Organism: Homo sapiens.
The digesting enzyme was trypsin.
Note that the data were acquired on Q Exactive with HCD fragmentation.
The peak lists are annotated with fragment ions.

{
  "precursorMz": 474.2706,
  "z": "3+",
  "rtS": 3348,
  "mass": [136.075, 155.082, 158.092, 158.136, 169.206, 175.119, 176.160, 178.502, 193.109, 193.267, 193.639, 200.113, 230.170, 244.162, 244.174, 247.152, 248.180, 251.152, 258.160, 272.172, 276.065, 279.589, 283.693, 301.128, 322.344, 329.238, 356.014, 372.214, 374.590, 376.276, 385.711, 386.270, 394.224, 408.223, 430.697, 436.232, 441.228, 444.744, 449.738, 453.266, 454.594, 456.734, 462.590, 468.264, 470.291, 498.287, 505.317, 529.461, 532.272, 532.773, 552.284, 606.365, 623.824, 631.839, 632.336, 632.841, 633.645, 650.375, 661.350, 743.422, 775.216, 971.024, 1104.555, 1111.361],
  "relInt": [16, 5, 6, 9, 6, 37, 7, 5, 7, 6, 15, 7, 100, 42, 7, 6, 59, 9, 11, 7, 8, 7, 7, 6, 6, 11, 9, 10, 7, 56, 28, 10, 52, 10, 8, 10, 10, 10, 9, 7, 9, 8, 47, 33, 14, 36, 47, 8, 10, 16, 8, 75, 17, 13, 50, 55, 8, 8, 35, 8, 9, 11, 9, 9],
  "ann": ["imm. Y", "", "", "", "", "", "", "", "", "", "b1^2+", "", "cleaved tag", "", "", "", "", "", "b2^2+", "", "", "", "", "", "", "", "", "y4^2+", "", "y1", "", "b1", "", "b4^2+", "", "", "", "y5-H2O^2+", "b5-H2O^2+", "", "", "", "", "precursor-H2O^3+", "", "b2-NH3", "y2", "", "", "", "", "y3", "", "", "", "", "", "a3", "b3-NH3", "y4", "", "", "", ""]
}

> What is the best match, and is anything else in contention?
[+229.1629]-REYHTEK[+229.1629] [confident, 99%]

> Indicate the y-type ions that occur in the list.
y1, y2, y3 and y4.

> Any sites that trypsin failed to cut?
Total missed: 1 (after R1).